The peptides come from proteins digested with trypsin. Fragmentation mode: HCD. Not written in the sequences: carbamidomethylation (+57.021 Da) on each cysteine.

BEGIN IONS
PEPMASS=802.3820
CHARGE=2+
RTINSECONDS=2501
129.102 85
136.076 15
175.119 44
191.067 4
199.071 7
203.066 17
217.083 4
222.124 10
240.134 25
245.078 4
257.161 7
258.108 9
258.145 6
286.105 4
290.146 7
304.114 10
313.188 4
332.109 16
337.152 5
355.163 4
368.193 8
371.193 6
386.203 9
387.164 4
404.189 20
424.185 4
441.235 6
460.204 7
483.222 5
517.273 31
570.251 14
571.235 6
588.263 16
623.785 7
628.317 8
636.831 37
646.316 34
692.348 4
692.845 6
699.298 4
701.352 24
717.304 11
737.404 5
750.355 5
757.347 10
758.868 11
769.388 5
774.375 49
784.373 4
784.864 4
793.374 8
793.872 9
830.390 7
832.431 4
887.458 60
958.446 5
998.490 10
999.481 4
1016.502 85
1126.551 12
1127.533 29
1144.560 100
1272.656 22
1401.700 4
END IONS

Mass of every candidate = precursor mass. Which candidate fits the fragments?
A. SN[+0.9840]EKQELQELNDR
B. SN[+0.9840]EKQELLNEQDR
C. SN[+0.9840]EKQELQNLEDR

A: SN[+0.9840]EKQELQELNDR. b and y ion matches: 21 for A, 17 for B and 19 for C.

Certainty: confident
Assigned peaks: 175.119 [y1] | 290.146 [y2] | 404.189 [y3] | 517.273 [y4] | 646.316 [y5] | 774.375 [y6] | 887.458 [y7] | 1016.502 [y8] | 1144.560 [y9] | 1272.656 [y10] | 636.831 [y10(2+)] | 1401.700 [y11] | 701.352 [y11(2+)] | 758.868 [y12(2+)] | 203.066 [b2] | 332.109 [b3] | 460.204 [b4] | 588.263 [b5] | 717.304 [b6] | 830.390 [b7] | 958.446 [b8] | 387.164 [y3-NH3] | 757.347 [y6-NH3] | 998.490 [y8-H2O] | 999.481 [y8-NH3] | 1126.551 [y9-H2O] | 1127.533 [y9-NH3] | 692.348 [y11-H2O(2+)] | 692.845 [y11-NH3(2+)] | 750.355 [y12-NH3(2+)] | 570.251 [b5-H2O] | 571.235 [b5-NH3] | 699.298 [b6-H2O] | 304.114 [a3] | 793.374 [prec-H2O(2+)] | 793.872 [prec-NH3(2+)] | 217.083 [internal-N[+0.9840]E-CO] | 240.134 [internal-EK-H2O] | 245.078 [internal-N[+0.9840]E] | 257.161 [internal-KQ] | 258.108 [internal-QE] | 258.145 [internal-EK] | 368.193 [internal-EKQ-H2O] | 371.193 [internal-QEL] | 386.203 [internal-EKQ]